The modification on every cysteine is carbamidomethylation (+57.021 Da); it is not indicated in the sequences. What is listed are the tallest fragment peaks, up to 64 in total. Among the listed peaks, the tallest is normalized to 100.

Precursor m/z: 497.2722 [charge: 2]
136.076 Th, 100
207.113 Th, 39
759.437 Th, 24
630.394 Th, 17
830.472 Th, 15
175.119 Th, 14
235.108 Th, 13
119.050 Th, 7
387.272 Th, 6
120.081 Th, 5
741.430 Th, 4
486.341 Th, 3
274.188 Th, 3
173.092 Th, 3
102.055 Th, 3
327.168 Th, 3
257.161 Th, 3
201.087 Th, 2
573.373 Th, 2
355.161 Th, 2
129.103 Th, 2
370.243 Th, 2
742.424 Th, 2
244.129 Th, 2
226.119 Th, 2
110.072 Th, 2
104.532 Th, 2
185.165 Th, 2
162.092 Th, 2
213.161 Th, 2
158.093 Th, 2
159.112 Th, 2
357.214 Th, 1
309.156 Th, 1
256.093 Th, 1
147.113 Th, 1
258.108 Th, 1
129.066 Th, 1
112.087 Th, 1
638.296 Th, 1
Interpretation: YAEGSVLVR
P(correct): 0.99
Modifications: none; Monoisotopic mass: 992.5291 Da; Error: +0.8 ppm; Intensity explained: 89%; Bond coverage: 8 of 8; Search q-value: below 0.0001; Taxon: Bordetella bronchiseptica; Measured neutral mass: 992.530 Da
Annotation: 102.055 immonium E; 112.087 immonium R-NH3; 136.076 immonium Y; 158.093 y1-NH3; 173.092 internal AE-CO; 175.119 y1; 185.165 internal VL-CO; 201.087 internal AE; 207.113 a2; 213.161 internal VL; 226.119 internal GSV-H2O; 235.108 b2; 244.129 internal GSV; 257.161 y2-NH3; 258.108 internal AEG; 274.188 y2; 357.214 internal GSVL; 370.243 y3-NH3; 387.272 y3; 486.341 y4; 573.373 y5; 630.394 y6; 741.430 y7-H2O; 759.437 y7; 830.472 y8

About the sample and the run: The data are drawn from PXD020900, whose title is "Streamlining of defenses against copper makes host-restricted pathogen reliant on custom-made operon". The sample material stems from Bordetella bronchiseptica. The study examines how Bordetella species cope with copper excess. Bacteria grown in Stainer-Scholte medium with or without 2 mM CuSO4 were analysed by shotgun proteomics of soluble and insoluble fractions to find copper-induced proteins. The protease used was trypsin. Mass spectrometer used: Q Exactive.